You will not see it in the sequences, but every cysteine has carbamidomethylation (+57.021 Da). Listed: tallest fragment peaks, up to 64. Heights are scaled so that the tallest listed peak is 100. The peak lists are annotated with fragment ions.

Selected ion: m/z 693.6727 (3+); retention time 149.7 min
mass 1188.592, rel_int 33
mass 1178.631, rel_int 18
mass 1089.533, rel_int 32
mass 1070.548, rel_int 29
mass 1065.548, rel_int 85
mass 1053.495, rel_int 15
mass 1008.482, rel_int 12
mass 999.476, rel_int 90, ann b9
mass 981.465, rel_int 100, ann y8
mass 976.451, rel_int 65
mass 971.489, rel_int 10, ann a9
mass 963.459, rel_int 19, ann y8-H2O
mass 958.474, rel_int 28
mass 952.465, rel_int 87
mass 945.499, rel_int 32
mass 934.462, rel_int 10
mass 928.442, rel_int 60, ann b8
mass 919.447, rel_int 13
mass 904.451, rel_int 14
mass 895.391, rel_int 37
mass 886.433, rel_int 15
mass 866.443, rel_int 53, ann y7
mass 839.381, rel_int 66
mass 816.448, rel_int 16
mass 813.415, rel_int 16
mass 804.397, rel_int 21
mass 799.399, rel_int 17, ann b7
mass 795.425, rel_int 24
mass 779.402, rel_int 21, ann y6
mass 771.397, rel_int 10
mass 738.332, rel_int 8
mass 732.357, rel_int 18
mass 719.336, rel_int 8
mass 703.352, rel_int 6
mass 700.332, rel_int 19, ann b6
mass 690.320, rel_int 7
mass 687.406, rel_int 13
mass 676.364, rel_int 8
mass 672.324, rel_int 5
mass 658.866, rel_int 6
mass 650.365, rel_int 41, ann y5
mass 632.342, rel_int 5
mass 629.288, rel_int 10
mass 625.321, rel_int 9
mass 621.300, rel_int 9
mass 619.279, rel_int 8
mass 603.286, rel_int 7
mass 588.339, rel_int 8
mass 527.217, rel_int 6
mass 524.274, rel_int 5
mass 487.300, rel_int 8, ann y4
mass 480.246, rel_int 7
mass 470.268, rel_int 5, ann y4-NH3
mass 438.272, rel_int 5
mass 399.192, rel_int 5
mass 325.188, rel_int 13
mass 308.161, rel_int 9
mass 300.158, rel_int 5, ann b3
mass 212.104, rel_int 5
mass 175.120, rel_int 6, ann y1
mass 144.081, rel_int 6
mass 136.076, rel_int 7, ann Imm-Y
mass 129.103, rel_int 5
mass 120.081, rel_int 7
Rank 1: DAIDREVEAVDSEYQLAR - confident
Molecular formula: C87H139N25O34
Mass error: +2.2 ppm
Intensity explained: 34%
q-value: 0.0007
Source protein: Nardilysin (NRDC, O43847)
Residues: 302-319
Measured neutral mass: 2077.996 Da

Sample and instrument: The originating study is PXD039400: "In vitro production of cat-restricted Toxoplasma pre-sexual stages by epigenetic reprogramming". Organisms in this study: Homo sapiens and Toxoplasma gondii RH. Recorded for this sample: strain: RH AP2XII-1 mAID / AP2XI-2 mAID; material: infected human foreskin fibroblast cells; genotype: AP2XII-1 and AP2XI-2 conditional double knockdown (auxin-inducible degron); treatment: indole-3-acetic acid (AP2 depletion); time: 48 h; medium: DMEM with 10% fetal bovine serum. Proteins were digested with trypsin. The peptides were measured on Q Exactive HF.